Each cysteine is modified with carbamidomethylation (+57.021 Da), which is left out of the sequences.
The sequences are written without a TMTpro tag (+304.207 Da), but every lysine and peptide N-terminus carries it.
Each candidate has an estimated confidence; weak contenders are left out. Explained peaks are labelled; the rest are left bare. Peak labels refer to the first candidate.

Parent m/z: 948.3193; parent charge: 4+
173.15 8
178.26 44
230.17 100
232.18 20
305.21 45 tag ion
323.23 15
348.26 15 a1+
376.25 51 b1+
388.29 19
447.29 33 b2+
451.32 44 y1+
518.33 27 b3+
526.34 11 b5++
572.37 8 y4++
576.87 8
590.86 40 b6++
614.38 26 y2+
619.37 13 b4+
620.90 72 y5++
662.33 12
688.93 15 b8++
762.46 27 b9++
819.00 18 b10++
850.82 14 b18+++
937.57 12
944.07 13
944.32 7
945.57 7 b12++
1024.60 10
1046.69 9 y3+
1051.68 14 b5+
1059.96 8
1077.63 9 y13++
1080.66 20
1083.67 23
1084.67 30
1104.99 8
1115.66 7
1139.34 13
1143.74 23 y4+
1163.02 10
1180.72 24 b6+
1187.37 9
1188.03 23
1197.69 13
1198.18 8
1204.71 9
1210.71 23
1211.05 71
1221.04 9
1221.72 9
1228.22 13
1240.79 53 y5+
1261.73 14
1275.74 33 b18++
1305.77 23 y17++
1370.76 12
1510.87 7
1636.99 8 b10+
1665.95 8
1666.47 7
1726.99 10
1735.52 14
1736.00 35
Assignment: AAATKEPVFIPRPGITYEPPKYK 99%
PTMs: only the fixed ones; Chemical formula: C154[13C]28H289N33[15N]8O44; Precursor error: +3.7 ppm; Bonds covered: 15 of 22; Observed mass: 3789.248 Da

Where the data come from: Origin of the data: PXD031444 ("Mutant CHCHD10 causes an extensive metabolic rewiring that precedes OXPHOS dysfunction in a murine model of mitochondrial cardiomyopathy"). This one is from Mus musculus. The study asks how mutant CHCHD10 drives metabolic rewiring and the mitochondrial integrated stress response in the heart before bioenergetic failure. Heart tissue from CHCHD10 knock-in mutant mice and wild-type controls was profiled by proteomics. Sample details: material: heart. The proteins were cleaved with trypsin. The mass spectrometer used was Orbitrap Fusion Lumos, with HCD as the fragmentation method.